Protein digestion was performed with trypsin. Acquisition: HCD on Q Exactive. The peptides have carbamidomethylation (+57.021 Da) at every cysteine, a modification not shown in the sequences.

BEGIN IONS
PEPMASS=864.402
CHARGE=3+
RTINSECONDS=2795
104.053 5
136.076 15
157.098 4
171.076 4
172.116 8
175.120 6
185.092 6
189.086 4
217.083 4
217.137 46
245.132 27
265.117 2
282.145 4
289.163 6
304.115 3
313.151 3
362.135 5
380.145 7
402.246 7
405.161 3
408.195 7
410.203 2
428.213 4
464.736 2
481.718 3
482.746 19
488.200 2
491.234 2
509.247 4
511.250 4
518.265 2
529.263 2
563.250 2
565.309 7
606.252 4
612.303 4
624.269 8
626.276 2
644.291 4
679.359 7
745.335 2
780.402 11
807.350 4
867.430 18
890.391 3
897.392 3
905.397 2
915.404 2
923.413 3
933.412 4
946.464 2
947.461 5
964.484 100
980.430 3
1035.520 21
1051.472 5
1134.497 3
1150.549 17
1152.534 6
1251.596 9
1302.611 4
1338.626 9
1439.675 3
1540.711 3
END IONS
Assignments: y1 +R = 175.120; y2 +N = 289.163; y3 +L = 402.246; y4 +Y = 565.309; y5 +N = 679.359; y6 +T = 780.402; y7 +S = 867.430; y8 +P = 964.484; y8^2+ = 482.746; y9 +A = 1035.520; y9^2+ = 518.265; y10 +D = 1150.549; y11 +T = 1251.596; y12 +S = 1338.626; y13 +T = 1439.675; y14 +T = 1540.711; b2 +MI = 245.132; b3 +Y = 408.195; b4 +T = 509.247; b5 +D = 624.269; b8 +PTT = 923.413; b9 +G = 980.430; b10 +A = 1051.472; b11 +T = 1152.534; y8-17 = 947.461; b4-18 = 491.234; a2 = 217.137; int(PS-28) = 157.098; int(TS-18) = 171.076; int(PS) = 185.092; int(TS) = 189.086; int(TD) = 217.083; int(YT) = 265.117; int(STD) = 304.115; int(YTD-18) = 362.135; int(YTD) = 380.145; int(TSTD) = 405.161; int(PTTGA) = 428.213; int(PTTGAT) = 529.263; int(PSTNY) = 563.250; imm M = 104.053; imm Y = 136.076
Candidates, best first:
1) MIYTDPTTGATTSTDAPSTNYLNR (0.99)
Calculated monoisotopic mass: 2590.1857 Da | Share of listed intensity explained: 86% | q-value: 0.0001 | Observed mass: 2590.184 Da